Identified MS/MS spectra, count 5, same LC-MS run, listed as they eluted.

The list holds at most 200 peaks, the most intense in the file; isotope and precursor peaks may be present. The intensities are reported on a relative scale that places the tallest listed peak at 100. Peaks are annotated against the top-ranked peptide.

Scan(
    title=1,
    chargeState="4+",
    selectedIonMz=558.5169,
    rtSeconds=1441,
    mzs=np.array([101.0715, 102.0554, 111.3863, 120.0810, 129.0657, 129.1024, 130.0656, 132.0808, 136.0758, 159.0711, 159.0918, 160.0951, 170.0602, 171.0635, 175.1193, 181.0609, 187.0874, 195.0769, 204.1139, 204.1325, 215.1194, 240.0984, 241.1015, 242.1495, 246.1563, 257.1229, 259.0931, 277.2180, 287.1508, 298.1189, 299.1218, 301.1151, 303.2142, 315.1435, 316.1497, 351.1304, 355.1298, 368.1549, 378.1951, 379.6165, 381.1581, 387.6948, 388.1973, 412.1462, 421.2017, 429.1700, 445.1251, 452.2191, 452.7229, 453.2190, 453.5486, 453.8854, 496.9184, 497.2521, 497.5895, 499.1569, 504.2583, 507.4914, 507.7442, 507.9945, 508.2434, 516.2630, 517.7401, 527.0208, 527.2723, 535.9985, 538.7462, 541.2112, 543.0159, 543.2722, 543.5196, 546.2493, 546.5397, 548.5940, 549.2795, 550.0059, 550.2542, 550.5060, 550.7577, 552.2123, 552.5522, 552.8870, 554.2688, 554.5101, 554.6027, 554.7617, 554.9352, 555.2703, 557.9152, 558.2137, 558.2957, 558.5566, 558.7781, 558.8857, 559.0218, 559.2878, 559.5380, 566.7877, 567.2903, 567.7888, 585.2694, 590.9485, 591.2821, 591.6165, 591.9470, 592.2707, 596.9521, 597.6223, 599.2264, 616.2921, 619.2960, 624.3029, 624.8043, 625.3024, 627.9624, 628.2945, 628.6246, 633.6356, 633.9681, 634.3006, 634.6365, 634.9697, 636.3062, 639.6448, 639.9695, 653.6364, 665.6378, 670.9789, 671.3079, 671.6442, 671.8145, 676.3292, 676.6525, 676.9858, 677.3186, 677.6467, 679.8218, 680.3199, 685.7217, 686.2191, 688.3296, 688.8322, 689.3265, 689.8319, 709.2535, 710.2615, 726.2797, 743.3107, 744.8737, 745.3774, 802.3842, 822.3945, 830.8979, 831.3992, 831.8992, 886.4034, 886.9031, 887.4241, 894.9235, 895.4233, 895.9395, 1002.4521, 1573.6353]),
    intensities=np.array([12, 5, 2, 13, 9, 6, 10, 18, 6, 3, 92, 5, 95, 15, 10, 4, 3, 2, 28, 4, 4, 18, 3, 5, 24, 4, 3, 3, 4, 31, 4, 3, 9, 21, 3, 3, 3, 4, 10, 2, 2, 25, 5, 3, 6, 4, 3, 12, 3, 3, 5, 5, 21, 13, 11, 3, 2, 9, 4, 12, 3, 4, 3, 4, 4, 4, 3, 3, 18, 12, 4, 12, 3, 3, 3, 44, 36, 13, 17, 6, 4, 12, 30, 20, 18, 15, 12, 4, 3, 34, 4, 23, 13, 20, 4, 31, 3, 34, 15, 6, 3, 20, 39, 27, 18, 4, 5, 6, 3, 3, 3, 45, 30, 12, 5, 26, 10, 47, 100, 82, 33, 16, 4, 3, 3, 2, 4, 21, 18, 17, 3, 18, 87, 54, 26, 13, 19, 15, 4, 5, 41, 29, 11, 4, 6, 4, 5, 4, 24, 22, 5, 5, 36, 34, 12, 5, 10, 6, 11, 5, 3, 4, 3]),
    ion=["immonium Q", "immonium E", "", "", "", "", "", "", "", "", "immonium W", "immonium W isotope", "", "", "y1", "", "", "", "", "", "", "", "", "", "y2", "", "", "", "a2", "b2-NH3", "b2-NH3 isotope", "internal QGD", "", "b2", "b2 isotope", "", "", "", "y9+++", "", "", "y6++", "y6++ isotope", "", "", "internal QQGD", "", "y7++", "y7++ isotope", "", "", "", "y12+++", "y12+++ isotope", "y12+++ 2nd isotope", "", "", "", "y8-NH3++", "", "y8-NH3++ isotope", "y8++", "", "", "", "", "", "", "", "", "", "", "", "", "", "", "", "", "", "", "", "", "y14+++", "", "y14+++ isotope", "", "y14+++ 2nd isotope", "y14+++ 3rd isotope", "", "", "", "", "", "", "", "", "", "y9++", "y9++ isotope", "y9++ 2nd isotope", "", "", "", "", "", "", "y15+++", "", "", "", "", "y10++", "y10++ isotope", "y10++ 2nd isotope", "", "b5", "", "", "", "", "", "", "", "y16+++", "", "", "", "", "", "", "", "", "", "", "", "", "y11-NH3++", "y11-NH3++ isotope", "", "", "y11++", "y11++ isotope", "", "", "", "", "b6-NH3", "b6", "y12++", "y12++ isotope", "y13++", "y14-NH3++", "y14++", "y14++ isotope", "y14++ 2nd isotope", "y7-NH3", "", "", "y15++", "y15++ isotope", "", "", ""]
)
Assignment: WQQQGDLQDTKENREEAR
Probability correct: 99%
Could also be: n/a
Modified residues: none
Protein match: Secretogranin-1 (CHGB, P05060)

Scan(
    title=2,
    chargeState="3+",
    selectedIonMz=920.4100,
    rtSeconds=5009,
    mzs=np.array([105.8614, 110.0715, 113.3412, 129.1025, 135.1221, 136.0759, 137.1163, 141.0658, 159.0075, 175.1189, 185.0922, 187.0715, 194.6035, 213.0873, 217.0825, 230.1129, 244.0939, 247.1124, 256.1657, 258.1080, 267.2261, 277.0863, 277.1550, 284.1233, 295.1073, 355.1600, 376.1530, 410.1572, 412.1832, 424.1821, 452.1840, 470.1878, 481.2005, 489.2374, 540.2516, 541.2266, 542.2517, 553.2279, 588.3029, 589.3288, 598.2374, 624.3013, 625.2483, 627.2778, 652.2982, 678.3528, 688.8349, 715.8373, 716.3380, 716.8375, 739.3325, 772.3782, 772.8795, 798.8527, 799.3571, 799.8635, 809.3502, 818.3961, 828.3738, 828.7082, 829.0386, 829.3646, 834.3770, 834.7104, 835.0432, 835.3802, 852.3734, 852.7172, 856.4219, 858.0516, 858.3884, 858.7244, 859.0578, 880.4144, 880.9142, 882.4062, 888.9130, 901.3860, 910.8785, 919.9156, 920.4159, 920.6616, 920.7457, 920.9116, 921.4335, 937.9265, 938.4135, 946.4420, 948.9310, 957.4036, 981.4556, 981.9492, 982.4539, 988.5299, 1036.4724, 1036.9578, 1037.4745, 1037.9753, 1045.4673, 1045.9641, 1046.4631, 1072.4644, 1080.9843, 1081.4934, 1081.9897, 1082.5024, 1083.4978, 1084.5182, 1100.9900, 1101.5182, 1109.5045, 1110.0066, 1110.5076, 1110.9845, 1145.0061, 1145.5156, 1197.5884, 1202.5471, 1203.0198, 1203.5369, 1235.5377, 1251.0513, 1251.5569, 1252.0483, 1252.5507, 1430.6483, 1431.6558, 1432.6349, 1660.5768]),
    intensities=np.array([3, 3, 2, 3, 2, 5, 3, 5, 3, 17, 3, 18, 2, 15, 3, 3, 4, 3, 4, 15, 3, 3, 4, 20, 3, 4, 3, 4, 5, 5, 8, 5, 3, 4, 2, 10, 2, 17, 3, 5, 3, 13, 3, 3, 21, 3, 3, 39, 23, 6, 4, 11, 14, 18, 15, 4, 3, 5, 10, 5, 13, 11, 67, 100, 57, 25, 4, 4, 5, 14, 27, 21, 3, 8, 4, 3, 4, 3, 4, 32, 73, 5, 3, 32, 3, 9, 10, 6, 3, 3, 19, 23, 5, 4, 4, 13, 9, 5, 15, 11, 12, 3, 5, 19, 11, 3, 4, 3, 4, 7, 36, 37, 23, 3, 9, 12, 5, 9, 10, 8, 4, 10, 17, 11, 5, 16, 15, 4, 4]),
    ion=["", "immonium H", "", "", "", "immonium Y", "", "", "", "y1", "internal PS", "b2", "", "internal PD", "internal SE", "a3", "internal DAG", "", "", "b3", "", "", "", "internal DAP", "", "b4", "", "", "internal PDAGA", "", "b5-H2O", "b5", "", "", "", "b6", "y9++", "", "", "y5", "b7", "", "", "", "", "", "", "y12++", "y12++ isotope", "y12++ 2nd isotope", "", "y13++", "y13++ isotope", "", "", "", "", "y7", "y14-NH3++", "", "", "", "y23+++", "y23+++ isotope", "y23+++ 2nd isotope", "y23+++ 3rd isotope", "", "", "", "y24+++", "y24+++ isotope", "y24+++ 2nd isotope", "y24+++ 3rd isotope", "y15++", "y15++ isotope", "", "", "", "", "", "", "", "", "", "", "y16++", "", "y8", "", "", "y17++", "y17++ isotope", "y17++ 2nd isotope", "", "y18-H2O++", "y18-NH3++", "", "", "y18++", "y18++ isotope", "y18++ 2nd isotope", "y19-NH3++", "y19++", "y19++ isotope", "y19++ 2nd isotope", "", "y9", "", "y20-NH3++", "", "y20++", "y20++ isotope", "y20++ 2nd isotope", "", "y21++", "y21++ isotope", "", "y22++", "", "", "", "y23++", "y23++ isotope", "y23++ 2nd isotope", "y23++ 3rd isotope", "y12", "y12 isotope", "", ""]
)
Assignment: ADAPDAGAQSDSELPSYHQNDVSLDR picked at isotope +1
Probability correct: 90%
Could also be: n/a
Modified residues: none
Protein match: Golgi-specific brefeldin A-resistance guanine nucleotide exchange factor 1 (GBF1, Q92538)

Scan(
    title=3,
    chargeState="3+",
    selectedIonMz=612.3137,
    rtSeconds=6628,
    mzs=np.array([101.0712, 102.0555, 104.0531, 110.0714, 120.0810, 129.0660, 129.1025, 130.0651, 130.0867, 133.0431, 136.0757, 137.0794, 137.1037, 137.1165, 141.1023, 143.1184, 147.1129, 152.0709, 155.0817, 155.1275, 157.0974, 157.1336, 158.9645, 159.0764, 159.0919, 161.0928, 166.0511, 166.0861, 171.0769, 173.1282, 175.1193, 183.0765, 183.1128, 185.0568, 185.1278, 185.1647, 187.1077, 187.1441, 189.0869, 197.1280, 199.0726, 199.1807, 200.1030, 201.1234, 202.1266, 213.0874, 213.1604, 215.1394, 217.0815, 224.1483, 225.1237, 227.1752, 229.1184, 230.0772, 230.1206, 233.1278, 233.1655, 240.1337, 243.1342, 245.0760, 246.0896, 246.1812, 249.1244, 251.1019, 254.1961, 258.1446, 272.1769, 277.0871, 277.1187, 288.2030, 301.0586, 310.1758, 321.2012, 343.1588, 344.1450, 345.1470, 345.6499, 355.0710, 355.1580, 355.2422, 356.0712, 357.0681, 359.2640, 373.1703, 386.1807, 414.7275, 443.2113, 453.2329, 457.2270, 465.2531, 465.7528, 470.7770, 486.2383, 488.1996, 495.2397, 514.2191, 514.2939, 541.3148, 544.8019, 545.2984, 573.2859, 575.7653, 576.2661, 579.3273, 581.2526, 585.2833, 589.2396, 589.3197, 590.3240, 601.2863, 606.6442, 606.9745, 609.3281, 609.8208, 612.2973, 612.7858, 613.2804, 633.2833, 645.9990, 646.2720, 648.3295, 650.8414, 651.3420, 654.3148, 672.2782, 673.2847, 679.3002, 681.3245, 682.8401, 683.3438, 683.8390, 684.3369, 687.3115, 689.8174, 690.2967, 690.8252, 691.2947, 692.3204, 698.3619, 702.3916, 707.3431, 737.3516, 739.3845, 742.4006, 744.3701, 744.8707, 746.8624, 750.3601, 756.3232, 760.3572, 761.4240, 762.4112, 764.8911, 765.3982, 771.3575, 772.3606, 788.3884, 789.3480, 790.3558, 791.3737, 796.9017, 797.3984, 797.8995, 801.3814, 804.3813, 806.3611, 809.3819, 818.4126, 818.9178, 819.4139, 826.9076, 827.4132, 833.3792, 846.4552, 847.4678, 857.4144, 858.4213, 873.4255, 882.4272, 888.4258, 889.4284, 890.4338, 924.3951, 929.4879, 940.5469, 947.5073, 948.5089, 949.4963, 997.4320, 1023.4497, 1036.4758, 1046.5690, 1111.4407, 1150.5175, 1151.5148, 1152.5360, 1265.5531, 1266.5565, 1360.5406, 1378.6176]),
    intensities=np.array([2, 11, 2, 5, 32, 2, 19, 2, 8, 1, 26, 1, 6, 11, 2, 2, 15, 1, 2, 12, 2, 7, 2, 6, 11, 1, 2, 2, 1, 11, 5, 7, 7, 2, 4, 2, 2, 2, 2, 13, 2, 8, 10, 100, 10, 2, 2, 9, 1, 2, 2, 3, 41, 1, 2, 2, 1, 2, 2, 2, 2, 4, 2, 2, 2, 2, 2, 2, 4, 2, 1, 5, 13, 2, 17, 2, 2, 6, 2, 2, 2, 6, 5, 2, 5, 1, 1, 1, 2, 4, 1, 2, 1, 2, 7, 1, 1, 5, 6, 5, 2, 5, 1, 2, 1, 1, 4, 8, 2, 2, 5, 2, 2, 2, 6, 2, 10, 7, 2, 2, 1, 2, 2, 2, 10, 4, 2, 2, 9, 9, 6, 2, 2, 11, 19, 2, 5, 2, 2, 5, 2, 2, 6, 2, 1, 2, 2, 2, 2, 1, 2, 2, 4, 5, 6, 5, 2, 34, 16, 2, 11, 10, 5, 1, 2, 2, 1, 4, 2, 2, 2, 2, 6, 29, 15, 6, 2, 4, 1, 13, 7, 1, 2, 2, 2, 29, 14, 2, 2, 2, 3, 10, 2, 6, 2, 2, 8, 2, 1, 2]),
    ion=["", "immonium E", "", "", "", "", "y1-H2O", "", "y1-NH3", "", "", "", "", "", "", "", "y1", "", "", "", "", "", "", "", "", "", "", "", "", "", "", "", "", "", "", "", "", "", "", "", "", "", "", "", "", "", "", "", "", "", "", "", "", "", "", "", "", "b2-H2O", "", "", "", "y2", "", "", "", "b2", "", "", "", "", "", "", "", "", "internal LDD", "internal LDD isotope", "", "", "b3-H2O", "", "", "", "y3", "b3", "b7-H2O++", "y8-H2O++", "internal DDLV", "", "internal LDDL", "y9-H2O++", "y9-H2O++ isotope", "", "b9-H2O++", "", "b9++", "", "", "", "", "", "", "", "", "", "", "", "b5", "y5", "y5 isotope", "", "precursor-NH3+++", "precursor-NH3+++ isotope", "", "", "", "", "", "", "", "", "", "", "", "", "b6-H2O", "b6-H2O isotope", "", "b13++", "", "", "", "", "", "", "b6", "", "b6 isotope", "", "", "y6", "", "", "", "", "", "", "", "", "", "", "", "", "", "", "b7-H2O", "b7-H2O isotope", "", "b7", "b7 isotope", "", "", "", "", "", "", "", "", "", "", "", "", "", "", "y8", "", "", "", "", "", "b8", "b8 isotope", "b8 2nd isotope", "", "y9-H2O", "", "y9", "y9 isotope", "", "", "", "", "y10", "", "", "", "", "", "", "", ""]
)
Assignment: KEN[Deamidated]SETVVTGSLDDLVK
Probability correct: 99%
Could also be: n/a
Modified residues: deamidation on N3
Protein match: Superkiller complex protein 8 (SKIC8, Q9GZS3)

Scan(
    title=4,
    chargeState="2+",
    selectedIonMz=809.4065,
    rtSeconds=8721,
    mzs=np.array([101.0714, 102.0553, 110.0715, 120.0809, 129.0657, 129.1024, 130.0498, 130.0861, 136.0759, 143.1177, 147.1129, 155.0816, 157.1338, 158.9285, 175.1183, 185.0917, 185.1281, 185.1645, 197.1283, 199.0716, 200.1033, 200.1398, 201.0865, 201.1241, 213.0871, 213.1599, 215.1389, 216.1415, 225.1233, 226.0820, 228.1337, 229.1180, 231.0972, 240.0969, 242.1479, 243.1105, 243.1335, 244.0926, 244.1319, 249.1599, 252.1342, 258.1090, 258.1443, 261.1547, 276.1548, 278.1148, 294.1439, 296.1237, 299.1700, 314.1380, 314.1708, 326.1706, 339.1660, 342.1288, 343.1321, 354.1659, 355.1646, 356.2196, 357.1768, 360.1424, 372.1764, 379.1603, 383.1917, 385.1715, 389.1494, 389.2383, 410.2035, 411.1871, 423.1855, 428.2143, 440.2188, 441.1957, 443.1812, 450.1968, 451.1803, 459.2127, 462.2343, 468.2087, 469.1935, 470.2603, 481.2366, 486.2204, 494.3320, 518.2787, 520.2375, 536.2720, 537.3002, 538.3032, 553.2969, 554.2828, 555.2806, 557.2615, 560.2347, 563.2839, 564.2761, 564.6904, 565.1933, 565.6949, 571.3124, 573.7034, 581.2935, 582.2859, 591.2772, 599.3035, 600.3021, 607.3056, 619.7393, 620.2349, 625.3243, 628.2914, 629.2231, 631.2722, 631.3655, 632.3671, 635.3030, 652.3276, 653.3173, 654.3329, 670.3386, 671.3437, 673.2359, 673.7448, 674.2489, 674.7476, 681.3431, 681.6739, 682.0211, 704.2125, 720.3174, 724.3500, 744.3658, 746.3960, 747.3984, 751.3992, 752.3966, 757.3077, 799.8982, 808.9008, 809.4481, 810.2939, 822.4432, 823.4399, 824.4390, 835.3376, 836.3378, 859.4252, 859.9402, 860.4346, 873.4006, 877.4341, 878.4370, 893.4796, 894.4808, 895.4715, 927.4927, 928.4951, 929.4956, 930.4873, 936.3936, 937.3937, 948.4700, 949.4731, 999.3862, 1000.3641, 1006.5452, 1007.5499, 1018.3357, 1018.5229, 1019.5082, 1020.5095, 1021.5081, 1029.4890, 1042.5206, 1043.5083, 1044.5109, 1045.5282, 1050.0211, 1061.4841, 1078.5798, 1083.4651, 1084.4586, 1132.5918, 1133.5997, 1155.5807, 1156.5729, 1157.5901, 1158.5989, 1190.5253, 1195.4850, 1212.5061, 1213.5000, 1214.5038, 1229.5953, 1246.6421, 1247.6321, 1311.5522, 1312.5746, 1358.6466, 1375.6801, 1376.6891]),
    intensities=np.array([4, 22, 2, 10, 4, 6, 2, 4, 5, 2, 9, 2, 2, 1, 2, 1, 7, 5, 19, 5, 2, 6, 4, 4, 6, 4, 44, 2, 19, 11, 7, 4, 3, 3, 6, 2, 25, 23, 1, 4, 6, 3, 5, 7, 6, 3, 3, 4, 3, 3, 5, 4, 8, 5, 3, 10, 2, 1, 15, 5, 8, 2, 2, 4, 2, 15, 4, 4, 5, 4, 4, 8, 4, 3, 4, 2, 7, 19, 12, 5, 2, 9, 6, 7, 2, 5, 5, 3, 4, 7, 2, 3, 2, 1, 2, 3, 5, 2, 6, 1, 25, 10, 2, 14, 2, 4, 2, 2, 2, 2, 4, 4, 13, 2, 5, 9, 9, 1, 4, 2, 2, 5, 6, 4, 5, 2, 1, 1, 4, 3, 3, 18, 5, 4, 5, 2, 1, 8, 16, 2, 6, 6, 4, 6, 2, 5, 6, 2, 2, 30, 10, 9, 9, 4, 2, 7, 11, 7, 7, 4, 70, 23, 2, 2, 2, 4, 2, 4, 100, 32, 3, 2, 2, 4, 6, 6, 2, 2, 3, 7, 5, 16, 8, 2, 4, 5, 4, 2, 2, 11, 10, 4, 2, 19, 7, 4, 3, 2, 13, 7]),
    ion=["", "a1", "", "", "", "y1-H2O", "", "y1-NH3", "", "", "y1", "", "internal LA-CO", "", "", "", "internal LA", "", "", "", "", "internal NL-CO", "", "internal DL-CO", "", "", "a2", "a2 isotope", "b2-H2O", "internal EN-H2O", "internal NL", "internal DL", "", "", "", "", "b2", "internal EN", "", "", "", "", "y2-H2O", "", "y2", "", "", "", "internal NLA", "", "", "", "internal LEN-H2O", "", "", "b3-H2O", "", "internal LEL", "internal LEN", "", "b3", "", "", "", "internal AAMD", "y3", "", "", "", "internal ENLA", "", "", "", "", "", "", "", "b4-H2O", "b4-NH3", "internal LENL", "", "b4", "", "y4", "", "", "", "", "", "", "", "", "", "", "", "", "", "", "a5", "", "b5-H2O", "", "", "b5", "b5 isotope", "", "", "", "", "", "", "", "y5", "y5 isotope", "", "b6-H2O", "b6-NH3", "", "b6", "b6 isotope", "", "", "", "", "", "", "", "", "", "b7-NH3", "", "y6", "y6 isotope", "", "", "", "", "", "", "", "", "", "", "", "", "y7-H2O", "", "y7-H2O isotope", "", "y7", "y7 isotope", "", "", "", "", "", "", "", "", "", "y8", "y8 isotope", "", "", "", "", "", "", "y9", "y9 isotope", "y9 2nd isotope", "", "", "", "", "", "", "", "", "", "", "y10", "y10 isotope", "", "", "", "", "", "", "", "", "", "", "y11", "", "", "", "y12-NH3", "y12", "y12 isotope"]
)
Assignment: ELENLAAMDLELQ[Deamidated]K
Probability correct: 99%
Could also be: n/a
Modified residues: deamidation on Q13
Protein match: Secretogranin-1 (CHGB, P05060)

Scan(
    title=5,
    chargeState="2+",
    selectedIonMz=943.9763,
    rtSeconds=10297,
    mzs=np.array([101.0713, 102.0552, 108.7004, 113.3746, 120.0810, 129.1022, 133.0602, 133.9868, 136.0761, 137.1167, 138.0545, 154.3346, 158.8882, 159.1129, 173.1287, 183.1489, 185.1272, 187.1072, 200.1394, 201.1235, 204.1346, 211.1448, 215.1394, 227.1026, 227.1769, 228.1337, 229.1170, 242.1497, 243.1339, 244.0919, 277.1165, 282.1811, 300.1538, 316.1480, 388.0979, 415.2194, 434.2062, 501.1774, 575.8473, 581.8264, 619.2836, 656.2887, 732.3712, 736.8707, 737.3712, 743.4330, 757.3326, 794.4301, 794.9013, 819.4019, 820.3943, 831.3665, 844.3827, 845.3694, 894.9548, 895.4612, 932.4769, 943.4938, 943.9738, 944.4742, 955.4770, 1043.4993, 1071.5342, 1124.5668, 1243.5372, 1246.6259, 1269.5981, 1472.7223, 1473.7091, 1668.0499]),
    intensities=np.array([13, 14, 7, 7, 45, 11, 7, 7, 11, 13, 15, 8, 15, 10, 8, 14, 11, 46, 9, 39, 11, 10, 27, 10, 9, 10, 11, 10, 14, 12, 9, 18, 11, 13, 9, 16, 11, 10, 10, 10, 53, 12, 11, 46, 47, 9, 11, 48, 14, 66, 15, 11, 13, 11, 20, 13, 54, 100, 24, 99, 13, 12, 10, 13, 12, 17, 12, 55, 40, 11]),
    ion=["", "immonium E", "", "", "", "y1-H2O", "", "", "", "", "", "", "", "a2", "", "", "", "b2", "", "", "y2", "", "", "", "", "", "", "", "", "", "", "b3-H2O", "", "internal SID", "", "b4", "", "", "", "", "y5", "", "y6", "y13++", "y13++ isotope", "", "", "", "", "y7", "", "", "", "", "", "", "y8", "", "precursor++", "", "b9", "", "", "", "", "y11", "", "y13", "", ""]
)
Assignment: VSIDPESNIISIWNN[Deamidated]GK
Probability correct: 90%
Could also be: VSIDPESNIISIWN[Deamidated]NGK 10%
The site of the modification is ambiguous.
Modified residues: deamidation on N15
Protein match: DNA topoisomerase 2-beta (TOP2B, Q02880)

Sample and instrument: In terms of species, the sample is from Homo sapiens. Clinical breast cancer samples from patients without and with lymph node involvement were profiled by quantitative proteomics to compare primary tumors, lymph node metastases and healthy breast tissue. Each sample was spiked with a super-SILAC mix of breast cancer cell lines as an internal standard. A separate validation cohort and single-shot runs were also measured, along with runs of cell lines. Peptides were generated by digestion with trypsin. Peptide fragmentation: HCD.